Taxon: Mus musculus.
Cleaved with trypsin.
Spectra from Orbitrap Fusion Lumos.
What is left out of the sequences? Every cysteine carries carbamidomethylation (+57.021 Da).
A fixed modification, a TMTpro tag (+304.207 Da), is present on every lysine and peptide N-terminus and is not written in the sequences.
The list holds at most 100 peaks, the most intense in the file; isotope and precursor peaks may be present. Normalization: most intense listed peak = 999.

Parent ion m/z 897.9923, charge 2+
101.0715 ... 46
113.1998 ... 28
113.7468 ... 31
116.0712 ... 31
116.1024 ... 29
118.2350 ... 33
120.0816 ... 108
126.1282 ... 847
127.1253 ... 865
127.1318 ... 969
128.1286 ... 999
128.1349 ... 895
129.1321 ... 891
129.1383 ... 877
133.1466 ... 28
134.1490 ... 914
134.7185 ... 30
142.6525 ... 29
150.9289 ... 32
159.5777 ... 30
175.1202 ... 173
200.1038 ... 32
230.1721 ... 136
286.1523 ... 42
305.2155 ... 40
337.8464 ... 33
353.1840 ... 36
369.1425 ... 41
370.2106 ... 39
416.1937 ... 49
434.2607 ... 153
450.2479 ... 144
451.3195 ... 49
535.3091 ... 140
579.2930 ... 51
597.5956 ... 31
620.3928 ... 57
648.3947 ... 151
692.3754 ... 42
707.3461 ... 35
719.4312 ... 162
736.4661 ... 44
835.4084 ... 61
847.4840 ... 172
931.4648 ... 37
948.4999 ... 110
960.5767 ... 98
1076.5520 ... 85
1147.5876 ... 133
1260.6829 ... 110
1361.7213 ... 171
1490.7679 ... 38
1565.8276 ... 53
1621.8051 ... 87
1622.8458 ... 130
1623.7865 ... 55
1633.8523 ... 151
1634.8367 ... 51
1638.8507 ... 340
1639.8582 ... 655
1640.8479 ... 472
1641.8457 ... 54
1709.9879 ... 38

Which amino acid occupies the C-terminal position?
R = arginine.

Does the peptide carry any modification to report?
Modifications to report: none.

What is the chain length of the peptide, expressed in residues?
Residue count: 12.

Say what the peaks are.
reporter 128.13
reporter 127.13
reporter 134.15
reporter 128.13
reporter 129.13
reporter 129.14
reporter 127.13
reporter 126.13
y1 175.12
b5 847.48
y11 1361.72
b4 719.43
b1 434.26
b3 648.39
y3 450.25
b2 535.31
y9 1147.59
y10 1260.68
y7 948.50
imm F 120.08
b6 960.58
y8 1076.55
y6 835.41
a3 620.39
y4 579.29
imm Q 101.07
y2-NH3 286.15
whole tag 305.22
internal QLQ 370.21
y7-NH3 931.46
y5 707.35
internal AQ 200.10
reporter 133.15

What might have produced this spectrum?
* ETLAQLQQEFQR (0.99)